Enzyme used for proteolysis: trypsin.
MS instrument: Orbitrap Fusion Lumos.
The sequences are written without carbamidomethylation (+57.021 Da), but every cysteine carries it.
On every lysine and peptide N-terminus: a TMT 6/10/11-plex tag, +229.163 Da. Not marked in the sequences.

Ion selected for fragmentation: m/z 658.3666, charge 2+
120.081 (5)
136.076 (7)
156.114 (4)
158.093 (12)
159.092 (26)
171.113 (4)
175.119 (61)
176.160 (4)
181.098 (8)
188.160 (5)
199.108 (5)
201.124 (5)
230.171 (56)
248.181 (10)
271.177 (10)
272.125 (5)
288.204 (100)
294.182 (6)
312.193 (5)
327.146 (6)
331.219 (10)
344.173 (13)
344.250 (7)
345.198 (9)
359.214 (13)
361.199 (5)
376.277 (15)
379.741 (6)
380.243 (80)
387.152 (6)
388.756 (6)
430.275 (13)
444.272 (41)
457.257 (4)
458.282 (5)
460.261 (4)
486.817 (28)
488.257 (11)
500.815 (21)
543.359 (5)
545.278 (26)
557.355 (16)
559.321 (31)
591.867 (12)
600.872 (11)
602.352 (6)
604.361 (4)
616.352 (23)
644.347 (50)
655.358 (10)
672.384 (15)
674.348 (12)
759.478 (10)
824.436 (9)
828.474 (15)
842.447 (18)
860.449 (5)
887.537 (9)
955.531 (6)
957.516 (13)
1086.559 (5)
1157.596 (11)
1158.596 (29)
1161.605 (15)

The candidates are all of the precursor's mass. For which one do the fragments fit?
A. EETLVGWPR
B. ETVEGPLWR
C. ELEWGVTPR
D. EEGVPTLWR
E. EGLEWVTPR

The answer is D. Matched b and y ion counts: 5 for A, 8 for B, 3 for C, 11 for D and 3 for E.

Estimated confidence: 99%
Assignments:
y1	175.119
tag ion	230.171
b4	644.347
b3	545.278
imm W	159.092
a4	616.352
b6	842.447
y5	672.384
y7	828.474
b1	359.214
y2-17	344.173
y8	957.516
y1-17	158.093
b2	488.257
y5-17	655.358
a1	331.219
b6-18	824.436
b7	955.531
internal PTL-18	294.182
internal PTL	312.193
y2	361.199
a2	460.261
y3-17	457.257